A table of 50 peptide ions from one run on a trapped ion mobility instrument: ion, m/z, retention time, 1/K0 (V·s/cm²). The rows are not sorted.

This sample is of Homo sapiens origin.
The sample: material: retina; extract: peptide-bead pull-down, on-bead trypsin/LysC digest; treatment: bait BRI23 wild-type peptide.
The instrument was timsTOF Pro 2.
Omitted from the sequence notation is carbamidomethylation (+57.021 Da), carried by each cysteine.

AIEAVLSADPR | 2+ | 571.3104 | 21.4 min | 0.890
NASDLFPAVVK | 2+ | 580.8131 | 31.0 min | 0.876
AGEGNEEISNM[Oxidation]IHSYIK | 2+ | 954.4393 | 35.7 min | 1.204
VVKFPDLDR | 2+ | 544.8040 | 23.0 min | 0.890
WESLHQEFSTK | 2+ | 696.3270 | 18.8 min | 0.990
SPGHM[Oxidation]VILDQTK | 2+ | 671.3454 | 17.0 min | 0.975
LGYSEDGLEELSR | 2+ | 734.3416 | 27.6 min | 0.991
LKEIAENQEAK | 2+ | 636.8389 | 7.2 min | 0.963
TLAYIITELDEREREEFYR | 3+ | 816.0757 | 40.2 min | 1.006
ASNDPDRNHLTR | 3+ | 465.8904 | 5.3 min | 0.755
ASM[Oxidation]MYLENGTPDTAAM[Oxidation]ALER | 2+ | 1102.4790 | 34.2 min | 1.236
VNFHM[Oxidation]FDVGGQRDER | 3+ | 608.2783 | 26.3 min | 0.867
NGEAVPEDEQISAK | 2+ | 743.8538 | 12.8 min | 1.026
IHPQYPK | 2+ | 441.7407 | 7.9 min | 0.825
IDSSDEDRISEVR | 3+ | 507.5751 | 13.3 min | 0.765
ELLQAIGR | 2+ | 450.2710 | 22.7 min | 0.806
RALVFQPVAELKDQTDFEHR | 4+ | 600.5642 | 29.9 min | 0.884
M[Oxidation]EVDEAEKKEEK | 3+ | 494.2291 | 6.6 min | 0.761
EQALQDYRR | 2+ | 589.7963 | 9.5 min | 0.890
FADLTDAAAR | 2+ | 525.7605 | 18.1 min | 0.844
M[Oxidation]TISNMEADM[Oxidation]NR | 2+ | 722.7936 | 17.8 min | 0.982
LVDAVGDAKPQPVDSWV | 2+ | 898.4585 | 32.2 min | 1.142
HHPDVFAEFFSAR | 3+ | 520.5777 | 34.8 min | 0.797
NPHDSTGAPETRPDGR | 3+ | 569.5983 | 5.7 min | 0.824
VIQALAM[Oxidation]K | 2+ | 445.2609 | 13.0 min | 0.795
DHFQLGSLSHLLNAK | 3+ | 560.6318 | 35.5 min | 0.865
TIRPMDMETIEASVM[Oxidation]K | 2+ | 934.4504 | 35.0 min | 1.169
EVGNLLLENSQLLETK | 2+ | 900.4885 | 37.4 min | 1.178
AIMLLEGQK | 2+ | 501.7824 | 25.5 min | 0.850
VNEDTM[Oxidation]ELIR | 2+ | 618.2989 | 24.3 min | 0.935
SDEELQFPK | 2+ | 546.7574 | 21.6 min | 0.870
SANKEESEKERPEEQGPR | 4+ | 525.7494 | 5.1 min | 0.831
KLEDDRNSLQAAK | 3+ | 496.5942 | 7.9 min | 0.778
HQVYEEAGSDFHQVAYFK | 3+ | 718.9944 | 24.8 min | 1.013
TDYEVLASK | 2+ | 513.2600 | 16.9 min | 0.851
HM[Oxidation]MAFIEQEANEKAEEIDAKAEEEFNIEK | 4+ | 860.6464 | 37.9 min | 1.083
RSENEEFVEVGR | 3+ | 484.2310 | 15.0 min | 0.797
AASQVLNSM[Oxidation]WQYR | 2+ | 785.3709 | 24.6 min | 1.047
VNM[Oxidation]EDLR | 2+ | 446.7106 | 15.8 min | 0.802
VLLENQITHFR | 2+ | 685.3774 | 26.6 min | 1.030
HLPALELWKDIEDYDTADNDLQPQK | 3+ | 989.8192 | 41.3 min | 1.176
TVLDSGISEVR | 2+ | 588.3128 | 20.9 min | 0.906
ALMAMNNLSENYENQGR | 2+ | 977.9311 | 27.1 min | 1.152
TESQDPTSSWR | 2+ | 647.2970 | 13.4 min | 0.921
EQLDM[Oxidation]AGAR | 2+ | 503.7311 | 12.2 min | 0.825
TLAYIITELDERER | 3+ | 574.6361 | 37.6 min | 0.868
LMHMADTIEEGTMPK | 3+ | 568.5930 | 23.7 min | 0.868
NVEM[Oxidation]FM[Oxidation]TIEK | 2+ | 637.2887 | 32.2 min | 0.923
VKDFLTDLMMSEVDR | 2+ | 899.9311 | 41.5 min | 1.138
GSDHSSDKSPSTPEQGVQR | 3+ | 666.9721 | 6.1 min | 0.845